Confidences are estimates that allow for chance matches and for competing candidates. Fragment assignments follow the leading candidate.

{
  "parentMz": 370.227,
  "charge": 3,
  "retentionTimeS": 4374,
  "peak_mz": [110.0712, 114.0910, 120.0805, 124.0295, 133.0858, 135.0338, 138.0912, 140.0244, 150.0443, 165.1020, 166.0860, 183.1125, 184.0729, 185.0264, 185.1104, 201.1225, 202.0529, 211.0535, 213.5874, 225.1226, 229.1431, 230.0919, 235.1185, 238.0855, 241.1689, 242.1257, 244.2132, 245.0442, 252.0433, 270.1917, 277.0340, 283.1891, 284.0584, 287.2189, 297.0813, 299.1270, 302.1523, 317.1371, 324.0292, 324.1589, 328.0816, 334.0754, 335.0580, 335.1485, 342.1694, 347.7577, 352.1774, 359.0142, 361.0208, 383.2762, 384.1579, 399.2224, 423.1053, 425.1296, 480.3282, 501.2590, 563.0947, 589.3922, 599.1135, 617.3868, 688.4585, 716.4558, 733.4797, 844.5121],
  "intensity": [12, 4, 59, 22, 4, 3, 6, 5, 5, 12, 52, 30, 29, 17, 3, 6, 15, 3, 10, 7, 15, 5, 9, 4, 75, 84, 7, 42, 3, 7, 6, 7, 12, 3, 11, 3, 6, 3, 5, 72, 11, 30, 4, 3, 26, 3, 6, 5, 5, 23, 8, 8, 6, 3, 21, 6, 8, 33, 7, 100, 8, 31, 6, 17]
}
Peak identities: 166.09 y1 +F, 270.19 b2 +RL, 383.28 b3 +I, 480.33 b4 +P, 617.39 b5 +H, 716.46 b6 +V, 844.51 b7 +Q, 589.39 a5, 688.46 a6, 110.07 immonium H, 120.08 immonium F
Possible peptides:
  RLIPHVQVF [0.99]
Modified residues: none; Chemical formula: C53H85N15O11; Backbone bonds with an ion: 7 of 8; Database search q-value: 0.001; Organism: Homo sapiens; Measured neutral mass: 1107.659 Da; Stretches of unproven order: R1-L2

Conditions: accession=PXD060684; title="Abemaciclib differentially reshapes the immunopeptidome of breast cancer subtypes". The sample was prepared from Homo sapiens. Sample conditions: strain: CAMA-1; material: cell line; health: breast adenocarcinoma (HR+); treatment: abemaciclib. No digest: the peptides were measured without adding a protease. Mass spectrometer used: LTQ FT.